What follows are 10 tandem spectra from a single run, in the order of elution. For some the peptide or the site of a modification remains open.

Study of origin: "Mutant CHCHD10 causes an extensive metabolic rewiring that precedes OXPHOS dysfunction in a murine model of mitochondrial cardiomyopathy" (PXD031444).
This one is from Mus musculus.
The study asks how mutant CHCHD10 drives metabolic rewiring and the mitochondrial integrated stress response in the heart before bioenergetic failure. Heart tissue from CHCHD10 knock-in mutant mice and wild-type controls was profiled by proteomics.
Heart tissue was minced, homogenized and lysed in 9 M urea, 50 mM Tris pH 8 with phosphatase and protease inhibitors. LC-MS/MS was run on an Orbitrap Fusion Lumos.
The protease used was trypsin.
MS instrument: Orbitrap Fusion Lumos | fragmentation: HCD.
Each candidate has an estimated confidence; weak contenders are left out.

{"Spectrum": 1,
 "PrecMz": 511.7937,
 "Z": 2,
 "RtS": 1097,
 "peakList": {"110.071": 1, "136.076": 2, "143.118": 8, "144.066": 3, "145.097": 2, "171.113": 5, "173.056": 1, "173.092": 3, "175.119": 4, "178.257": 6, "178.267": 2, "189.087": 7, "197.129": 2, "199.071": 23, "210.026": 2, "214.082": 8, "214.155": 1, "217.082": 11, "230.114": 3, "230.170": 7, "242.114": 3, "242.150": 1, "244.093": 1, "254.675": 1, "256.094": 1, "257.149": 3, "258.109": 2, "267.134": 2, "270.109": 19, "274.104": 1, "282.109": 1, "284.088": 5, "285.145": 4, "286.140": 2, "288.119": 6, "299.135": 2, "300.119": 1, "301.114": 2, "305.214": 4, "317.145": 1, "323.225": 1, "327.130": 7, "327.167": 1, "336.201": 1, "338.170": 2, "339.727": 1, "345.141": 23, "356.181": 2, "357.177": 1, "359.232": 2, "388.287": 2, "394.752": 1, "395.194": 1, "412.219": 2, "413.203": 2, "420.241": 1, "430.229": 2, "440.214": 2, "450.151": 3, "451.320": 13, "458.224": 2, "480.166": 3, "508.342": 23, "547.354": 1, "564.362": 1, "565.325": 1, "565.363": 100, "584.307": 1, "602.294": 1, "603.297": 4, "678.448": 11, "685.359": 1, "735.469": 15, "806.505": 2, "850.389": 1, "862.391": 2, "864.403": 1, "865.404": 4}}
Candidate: DTAGLGGK(+304.21) [99%]
Labelled peaks: 565.363 (y3); 508.342 (y2); 199.071 (b2-H2O); 345.141 (b4); 270.109 (b3-H2O); 735.469 (y5); 451.320 (y1); 217.082 (b2); 678.448 (y4); 143.118 (GL-CO internal); 189.087 (a2); 327.130 (b4-H2O); 288.119 (b3); 171.113 (GL internal); 305.214 (whole tag); 173.092 (TA internal); 230.114 (TAG internal); 145.097 (TA-CO internal); 430.229 (a5); 806.505 (y6); 440.214 (b5-H2O); 458.224 (b5); 547.354 (y3-H2O); 242.150 (AGL internal); 317.145 (a4); 339.727 (y4(2+))

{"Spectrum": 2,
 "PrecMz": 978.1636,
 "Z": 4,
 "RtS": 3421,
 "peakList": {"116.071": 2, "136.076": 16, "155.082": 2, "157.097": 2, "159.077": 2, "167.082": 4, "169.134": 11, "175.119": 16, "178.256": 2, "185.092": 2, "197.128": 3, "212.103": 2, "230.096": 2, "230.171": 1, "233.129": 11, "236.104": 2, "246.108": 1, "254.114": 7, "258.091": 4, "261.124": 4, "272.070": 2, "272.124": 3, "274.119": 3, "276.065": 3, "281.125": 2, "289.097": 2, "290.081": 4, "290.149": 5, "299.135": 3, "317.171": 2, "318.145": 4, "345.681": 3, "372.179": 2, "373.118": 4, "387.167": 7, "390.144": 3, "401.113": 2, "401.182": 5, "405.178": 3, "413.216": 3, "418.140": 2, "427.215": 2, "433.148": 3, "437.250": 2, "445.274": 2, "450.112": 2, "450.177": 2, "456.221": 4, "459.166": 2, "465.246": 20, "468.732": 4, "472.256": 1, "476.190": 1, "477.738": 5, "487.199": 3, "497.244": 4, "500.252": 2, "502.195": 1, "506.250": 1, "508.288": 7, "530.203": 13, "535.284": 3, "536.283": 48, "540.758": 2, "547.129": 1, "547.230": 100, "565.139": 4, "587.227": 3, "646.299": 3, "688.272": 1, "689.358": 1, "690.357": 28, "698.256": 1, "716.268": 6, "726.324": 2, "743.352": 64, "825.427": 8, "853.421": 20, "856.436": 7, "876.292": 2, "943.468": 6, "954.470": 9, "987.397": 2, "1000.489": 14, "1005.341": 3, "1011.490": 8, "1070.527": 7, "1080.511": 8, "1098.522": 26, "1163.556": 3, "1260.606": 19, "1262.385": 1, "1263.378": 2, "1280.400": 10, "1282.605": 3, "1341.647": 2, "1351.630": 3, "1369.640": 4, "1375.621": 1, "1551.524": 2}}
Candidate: (+304.21)-C(+57.02)APGYTGSPSSPGGSC(+57.02)QEC(+57.02)EC(+57.02)DPYGSLPVPC(+57.02)DR selected as M+1 [98%]
Labelled peaks: 547.230 (y4); 743.352 (y6); 536.283 (b2); 690.357 (b4); 1098.522 (b8); 853.421 (b5); 465.246 (b1); 1260.606 (y11); 175.119 (y1); 136.076 (immonium Y); 1000.489 (y9); 530.203 (y4-NH3); 169.134 (PV-CO internal); 233.129 (PY-CO internal); 954.470 (b6); 1080.511 (b8-H2O); 825.427 (a5); 1011.490 (b7); 254.114 (SPS-H2O internal); 856.436 (y7); 1070.527 (a8); 508.288 (a2); 943.468 (y8); 290.149 (y2); 167.082 (SP-H2O internal); 261.124 (PY internal); 290.081 (EC(+57.02) internal); 318.145 (PGY internal); 1369.640 (b11); 258.091 (PC(+57.02) internal); 565.139 (C(+57.02)EC(+57.02)D internal); 373.118 (C(+57.02)DP internal); 646.299 (y5); 587.227 (PGGSC(+57.02)Q internal); 197.128 (PV internal); 276.065 (C(+57.02)D internal); 405.178 (PYGS internal); 272.124 (SPS internal); 299.135 (SPGG internal); 1163.556 (y10); 1282.605 (b10); 1351.630 (b11-H2O); 274.119 (y4(2+)); 433.148 (y3-NH3); 185.092 (SP internal); 418.140 (C(+57.02)QE internal); 450.177 (y3); 155.082 (PG internal); 159.077 (TG internal); 289.097 (C(+57.02)Q internal); 157.097 (SP-CO internal); 372.179 (y6(2+)); 459.166 (PGGSC(+57.02) internal); 230.096 (PC(+57.02)-CO internal); 272.070 (EC(+57.02)-H2O internal); 212.103 (PGG internal); 1341.647 (a11); 437.250 (a1); 726.324 (y6-NH3); 450.112 (C(+57.02)EC(+57.02) internal); 1375.621 (y12); 246.108 (TGS internal)

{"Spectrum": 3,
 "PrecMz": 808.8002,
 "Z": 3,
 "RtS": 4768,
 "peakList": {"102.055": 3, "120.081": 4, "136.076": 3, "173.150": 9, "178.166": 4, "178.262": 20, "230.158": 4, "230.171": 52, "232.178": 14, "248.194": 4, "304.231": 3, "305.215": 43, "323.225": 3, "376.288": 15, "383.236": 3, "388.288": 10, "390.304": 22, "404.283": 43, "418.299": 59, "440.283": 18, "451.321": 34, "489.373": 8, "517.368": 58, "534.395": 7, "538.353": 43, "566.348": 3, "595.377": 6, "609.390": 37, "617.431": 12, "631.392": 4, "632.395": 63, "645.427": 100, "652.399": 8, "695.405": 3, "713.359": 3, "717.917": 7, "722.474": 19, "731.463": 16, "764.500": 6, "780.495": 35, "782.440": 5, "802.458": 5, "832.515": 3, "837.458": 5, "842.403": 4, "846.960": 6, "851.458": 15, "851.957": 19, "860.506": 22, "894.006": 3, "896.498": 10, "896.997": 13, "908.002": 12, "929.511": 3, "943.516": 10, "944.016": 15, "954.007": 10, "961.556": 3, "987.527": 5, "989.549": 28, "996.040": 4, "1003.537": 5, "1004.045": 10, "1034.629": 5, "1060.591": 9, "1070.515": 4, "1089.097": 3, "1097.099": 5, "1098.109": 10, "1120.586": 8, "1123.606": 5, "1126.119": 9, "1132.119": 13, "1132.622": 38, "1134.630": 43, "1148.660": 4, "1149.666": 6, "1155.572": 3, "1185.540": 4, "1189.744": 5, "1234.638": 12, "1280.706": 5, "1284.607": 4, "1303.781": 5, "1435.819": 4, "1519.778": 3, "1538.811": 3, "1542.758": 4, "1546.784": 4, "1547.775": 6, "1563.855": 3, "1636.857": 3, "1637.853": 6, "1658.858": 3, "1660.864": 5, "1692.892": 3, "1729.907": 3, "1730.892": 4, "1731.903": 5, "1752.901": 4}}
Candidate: unknown

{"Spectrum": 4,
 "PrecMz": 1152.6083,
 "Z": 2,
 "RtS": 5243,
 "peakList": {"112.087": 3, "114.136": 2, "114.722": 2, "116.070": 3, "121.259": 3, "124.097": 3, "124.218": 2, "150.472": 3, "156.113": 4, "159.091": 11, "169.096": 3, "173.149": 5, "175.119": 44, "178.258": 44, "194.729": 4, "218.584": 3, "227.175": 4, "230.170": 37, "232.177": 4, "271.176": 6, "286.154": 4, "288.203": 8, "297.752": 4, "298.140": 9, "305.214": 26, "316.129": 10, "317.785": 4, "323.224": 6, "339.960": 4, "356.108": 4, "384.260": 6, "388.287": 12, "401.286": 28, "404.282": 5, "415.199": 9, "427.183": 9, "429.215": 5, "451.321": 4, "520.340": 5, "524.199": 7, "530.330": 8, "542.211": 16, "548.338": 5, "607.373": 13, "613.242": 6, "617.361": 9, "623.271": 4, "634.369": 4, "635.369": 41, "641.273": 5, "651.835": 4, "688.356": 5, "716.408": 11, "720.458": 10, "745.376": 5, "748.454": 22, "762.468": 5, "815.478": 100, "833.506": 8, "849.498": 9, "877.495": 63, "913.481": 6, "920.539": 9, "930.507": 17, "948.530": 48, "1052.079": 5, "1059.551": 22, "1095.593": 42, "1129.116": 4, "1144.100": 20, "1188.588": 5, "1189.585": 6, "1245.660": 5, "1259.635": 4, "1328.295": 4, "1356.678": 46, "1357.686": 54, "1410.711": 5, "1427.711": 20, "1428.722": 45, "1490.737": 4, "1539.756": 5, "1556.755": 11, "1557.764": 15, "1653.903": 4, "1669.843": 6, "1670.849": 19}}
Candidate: DSK(+304.21)LEAPAEEDVWEILR [99%]
Labelled peaks: 815.478 (y6); 877.495 (b5); 1357.686 (b10-NH3); 948.530 (b6); 1356.678 (y11); 175.119 (y1); 635.369 (b3); 401.286 (y3); 305.214 (whole tag); 748.454 (b4); 1059.551 (y8); 1427.711 (y12); 1144.100 (parent-NH3(2+)); 930.507 (y7); 542.211 (PAEED internal); 1557.764 (y13 M+1); 607.373 (a3); 1556.755 (y13); 159.091 (immonium W); 716.408 (y5); 720.458 (a4); 316.129 (WE internal); 920.539 (a6); 427.183 (PAEE internal); 298.140 (EAP internal); 849.498 (a5); 415.199 (VWE internal); 617.361 (b3-H2O); 288.203 (y2); 530.330 (y4); 1189.585 (y9 M+1); 271.176 (y2-NH3); 1669.843 (y14); 384.260 (y3-NH3); 913.481 (y7-NH3); 1188.588 (y9); 762.468 (SK(+304.21)LE internal); 641.273 (PAEEDV internal); 429.215 (WEI internal); 1245.660 (b9); 745.376 (b11(2+)); 520.340 (SK(+304.21) internal); 227.175 (IL internal); 286.154 (VW internal); 1259.635 (y10); 112.087 (immonium R-NH3); 169.096 (AP internal)

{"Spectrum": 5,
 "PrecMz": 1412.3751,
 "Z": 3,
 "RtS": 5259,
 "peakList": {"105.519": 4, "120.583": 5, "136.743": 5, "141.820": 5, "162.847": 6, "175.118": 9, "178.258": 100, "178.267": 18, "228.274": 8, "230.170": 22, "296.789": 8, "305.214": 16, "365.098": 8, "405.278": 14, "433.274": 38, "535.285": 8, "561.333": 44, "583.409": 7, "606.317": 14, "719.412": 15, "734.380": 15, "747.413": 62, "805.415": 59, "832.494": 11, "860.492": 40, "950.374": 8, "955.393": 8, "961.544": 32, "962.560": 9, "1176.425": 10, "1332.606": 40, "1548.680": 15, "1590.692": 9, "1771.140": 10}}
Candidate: (+304.21)-QQWITPFTN(+0.98)GDK(+304.21)IGC(+57.02)FALSEPGNGSDAGAASTTAR [65%] / (+304.21)-QQWITPFTNGDK(+304.21)IGC(+57.02)FALSEPGNGSDAGAASTTAR selected as M+1 [25%]
Labelled peaks (best match): 747.413 (b3); 805.415 (y9); 561.333 (b2); 860.492 (b4); 1332.606 (y15); 433.274 (b1); 961.544 (b5); 305.214 (whole tag); 719.412 (a3); 734.380 (y8); 1548.680 (y17); 405.278 (a1); 606.317 (y6); 832.494 (a4); 175.118 (y1); 535.285 (y5)

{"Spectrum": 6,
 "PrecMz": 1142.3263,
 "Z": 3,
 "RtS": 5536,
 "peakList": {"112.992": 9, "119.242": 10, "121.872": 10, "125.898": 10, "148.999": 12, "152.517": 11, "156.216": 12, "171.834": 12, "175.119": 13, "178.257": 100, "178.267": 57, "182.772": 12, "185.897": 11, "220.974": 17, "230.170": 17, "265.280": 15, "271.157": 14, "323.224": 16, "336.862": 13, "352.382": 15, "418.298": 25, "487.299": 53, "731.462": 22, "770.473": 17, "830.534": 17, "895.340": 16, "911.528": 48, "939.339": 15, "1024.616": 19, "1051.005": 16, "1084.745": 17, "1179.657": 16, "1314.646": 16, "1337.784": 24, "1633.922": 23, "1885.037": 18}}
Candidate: (+304.21)-IEAIVK(+304.21)NYPEGHQAAAVLPVLDLAQR selected as M+1 [90%]
Labelled peaks: 487.299 (y4); 911.528 (y8); 418.298 (b1); 731.462 (b4); 1024.616 (y9); 1885.037 (y18); 830.534 (b5); 770.473 (b8(2+)); 175.119 (y1)

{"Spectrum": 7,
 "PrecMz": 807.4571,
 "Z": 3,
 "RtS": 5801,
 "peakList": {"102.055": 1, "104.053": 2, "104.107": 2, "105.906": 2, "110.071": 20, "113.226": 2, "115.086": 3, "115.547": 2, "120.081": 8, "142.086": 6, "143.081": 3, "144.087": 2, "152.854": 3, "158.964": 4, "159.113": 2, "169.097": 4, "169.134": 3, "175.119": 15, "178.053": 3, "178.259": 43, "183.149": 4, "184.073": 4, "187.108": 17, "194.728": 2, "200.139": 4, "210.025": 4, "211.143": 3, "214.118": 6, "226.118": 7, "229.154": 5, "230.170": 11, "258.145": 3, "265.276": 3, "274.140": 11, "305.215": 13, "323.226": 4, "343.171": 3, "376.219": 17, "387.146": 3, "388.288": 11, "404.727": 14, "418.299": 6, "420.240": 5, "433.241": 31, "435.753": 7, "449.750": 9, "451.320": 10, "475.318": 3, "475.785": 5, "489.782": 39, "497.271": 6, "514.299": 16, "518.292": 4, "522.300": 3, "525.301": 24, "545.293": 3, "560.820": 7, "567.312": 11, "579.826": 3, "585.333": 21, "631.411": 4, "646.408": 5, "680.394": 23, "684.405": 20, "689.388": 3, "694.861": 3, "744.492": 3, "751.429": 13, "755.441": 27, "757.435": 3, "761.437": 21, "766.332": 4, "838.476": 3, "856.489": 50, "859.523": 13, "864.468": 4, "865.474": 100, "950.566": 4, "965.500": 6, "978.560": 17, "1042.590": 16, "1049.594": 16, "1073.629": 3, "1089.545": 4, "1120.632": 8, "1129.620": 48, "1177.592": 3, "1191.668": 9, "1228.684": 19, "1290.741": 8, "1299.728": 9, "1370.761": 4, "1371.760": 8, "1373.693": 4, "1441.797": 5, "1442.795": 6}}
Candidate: (+304.21)-LADFGVAGQLTDTM(+15.99)AK(+304.21)R selected as M+2 [30%] / something else [70%]
Labelled peaks: 978.560 (b7); 175.119 (y1); 751.429 (b4); 305.215 (whole tag); 120.081 (immonium F); 418.299 (b1); 965.500 (y15(2+)); 950.566 (a7); 104.053 (immonium M)

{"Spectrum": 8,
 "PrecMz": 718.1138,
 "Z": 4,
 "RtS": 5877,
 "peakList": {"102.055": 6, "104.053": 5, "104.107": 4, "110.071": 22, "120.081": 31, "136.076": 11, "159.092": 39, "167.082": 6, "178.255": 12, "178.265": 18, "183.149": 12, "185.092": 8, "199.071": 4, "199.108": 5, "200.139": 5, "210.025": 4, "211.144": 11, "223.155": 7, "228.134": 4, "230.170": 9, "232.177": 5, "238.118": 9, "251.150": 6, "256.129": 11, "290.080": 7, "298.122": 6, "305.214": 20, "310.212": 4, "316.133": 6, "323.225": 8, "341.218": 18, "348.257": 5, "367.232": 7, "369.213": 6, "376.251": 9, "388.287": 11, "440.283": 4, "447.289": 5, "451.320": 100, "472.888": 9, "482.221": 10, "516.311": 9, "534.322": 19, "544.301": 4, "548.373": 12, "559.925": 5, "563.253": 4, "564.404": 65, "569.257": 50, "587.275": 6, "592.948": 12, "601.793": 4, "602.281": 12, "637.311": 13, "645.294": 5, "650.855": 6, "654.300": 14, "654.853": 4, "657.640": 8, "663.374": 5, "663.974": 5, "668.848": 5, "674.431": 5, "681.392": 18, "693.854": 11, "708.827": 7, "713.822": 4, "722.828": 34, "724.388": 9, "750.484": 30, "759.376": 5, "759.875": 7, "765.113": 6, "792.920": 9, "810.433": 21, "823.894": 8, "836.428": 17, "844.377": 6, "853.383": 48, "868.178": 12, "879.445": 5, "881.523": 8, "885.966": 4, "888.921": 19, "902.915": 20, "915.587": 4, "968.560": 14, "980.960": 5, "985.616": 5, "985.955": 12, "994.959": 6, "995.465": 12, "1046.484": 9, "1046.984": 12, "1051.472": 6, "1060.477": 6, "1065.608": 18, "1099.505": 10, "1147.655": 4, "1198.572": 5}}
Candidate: no confident match

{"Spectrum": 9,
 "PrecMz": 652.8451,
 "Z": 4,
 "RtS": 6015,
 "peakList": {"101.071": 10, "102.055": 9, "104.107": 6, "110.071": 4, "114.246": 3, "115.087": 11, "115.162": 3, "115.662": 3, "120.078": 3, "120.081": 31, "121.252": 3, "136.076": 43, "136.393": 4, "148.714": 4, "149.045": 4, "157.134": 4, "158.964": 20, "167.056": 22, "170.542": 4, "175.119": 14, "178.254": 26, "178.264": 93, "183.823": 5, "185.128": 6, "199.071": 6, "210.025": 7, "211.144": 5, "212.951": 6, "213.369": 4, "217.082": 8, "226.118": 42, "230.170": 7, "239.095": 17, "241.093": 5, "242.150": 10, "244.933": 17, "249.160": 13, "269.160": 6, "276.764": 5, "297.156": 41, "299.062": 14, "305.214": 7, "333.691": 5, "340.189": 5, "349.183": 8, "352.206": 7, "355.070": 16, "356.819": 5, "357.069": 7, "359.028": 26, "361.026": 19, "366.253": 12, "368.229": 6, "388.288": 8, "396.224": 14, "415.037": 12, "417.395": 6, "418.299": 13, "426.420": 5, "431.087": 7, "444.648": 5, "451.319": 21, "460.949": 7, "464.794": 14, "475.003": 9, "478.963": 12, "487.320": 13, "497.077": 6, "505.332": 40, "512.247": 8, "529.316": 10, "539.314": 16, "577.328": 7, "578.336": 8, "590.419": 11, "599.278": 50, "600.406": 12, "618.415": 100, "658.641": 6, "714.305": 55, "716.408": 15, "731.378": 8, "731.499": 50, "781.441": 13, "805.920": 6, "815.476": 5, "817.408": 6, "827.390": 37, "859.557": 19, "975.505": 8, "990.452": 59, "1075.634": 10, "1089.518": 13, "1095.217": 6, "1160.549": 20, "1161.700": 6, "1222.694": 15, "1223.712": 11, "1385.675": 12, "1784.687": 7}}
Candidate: (+304.21)-ISLLQSEFPQAVYIDSYSSR selected as M+1 [95%]
Labelled peaks: 618.415 (b3); 990.452 (y8); 714.305 (y6); 731.499 (b4); 599.278 (y5); 136.076 (immonium Y); 226.118 (PQ internal); 297.156 (PQA internal); 505.332 (b2); 827.390 (y7); 120.081 (immonium F); 1160.549 (y10); 859.557 (b5); 1222.694 (b8); 396.224 (PQAV internal); 175.119 (y1); 1089.518 (y9); 418.299 (b1); 487.320 (b2-H2O); 1385.675 (y12); 600.406 (b3-H2O); 590.419 (a3); 1075.634 (b7); 101.071 (immonium Q); 242.150 (LQ internal); 102.055 (immonium E); 349.183 (y3); 217.082 (SE internal); 512.247 (y4); 305.214 (whole tag); 199.071 (SE-H2O internal)

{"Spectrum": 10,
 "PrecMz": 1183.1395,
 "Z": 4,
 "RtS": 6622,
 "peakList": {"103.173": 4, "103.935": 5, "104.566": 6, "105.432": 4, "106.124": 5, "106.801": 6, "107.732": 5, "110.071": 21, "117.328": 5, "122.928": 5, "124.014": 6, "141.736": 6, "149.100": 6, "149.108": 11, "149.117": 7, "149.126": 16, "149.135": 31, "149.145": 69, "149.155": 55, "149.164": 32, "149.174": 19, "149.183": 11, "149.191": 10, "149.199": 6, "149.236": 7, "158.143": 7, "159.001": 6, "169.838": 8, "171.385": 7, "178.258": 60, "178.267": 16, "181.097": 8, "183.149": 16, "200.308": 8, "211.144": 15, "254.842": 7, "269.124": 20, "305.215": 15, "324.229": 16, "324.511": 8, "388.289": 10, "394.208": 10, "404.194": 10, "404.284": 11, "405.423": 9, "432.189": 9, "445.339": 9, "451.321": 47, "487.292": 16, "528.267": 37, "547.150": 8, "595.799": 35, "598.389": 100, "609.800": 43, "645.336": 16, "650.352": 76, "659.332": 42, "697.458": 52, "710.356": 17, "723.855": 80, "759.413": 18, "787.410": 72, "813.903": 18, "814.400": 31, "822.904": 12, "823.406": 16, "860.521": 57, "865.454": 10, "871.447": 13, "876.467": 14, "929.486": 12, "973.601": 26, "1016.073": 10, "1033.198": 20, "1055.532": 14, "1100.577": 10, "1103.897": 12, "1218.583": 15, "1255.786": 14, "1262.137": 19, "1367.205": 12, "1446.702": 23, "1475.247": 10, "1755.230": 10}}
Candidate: (+304.21)-VMDHPGNYVEPTIVTGLAHDAPIVHQETFAPILYVFK(+304.21) selected as M+2 [90%]
Labelled peaks: 598.389 (y2); 723.855 (b10(2+)); 650.352 (b3); 787.410 (b4); 860.521 (y4); 697.458 (y3); 451.321 (y1); 609.800 (b8(2+)); 659.332 (b9(2+)); 528.267 (b7(2+)); 814.400 (b12-H2O(2+) M+1); 973.601 (y5); 1446.702 (b10); 110.071 (immonium H); 269.124 (PGN internal); 759.413 (a4); 813.903 (b12-H2O(2+)); 324.229 (PIL internal); 487.292 (PILY internal); 183.149 (PI-CO internal); 823.406 (b12(2+) M+1); 211.144 (PI internal); 1218.583 (b8); 305.215 (whole tag); 1055.532 (b7); 822.904 (b12(2+)); 404.284 (b1); 394.208 (b4(2+)); 432.189 (PGNY internal)